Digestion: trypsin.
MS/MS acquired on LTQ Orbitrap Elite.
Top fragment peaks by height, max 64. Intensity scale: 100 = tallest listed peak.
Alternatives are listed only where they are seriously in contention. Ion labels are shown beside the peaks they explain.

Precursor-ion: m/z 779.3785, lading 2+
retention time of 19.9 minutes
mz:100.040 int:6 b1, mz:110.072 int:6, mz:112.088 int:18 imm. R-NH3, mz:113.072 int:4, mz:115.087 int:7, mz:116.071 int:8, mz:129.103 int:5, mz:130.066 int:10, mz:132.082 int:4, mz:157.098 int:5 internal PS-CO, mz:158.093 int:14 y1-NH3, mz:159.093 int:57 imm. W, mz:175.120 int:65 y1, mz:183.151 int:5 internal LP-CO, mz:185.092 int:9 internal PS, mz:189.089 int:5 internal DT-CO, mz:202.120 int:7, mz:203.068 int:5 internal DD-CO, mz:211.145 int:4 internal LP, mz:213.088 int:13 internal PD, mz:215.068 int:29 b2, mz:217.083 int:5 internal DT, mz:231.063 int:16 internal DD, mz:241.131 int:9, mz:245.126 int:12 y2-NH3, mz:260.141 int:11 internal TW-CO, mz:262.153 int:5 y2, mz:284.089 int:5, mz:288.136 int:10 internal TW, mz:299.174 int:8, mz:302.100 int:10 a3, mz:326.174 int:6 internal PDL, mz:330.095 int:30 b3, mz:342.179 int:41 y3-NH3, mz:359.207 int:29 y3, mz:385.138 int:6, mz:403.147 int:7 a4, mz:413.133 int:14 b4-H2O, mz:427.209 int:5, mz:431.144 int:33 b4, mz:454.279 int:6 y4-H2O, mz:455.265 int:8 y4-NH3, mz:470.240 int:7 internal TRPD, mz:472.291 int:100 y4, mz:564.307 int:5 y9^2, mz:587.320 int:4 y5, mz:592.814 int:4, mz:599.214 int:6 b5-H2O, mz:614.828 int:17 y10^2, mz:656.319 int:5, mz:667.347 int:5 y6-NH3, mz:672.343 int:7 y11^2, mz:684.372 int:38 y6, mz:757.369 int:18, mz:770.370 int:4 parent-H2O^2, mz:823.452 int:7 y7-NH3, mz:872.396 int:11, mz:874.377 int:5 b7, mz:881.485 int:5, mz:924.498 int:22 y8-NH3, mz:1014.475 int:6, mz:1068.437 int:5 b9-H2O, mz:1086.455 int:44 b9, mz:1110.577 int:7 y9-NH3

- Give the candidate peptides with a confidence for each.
  [+42.0106]-GDDTWTRPDLPSR (prob. 99%)

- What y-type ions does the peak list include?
  y1, y2, y3, y4, y5, y6, y9, y10 and y11.

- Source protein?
  Cystathionine beta-synthase (CSKR_113696, A0A8T1MXP9, Clonorchis sinensis), residues 2 to 14.